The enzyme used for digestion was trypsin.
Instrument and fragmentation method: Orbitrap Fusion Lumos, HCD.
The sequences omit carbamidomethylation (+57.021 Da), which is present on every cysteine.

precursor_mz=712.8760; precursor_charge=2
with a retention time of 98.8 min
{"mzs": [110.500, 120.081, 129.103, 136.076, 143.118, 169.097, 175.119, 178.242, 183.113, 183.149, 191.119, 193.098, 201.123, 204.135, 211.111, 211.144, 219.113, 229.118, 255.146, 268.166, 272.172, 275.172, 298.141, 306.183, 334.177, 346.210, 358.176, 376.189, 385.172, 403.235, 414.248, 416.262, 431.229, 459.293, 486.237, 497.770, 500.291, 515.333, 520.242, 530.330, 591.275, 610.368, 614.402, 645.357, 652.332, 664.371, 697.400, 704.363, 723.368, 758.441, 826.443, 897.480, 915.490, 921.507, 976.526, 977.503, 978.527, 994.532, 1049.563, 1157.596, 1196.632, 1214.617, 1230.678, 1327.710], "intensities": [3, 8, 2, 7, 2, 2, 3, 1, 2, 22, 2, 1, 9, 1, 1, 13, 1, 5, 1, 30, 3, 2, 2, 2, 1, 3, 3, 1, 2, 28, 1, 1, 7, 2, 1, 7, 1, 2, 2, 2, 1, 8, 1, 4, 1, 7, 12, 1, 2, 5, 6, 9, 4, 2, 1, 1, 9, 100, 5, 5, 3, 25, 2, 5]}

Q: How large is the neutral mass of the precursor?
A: The value is 1423.737 Da, the product of (m/z − 1.00728) and 2.

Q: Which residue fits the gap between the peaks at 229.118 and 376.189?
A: The residue mass of phenylalanine (F) is 147.068, which matches the gap of 147.071.

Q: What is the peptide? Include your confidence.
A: EVFAGYLDALAAGK (prob. 0.99)

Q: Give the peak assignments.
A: 120.081 (immonium F) | 129.103 (y1-H2O) | 136.076 (immonium Y) | 201.123 (a2) | 204.135 (y2) | 211.111 (b2-H2O) | 229.118 (b2) | 275.172 (y3) | 346.210 (y4) | 358.176 (b3-H2O) | 376.189 (b3) | 459.293 (y5) | 486.237 (b5-H2O) | 530.330 (y6) | 645.357 (y7) | 704.363 (prec-NH3++) | 758.441 (y8) | 921.507 (y9) | 978.527 (y10) | 1049.563 (y11) | 1196.632 (y12)
Probably co-isolated: GIYGEYLINAQGEDVVAGIR, 3+, precursor 713.04. Ions: 175.119 (y1) | 334.177 (b3) | 416.262 (y4) | 515.333 (y5) | 520.242 (b5) | 614.402 (y6) | 915.490 (y9)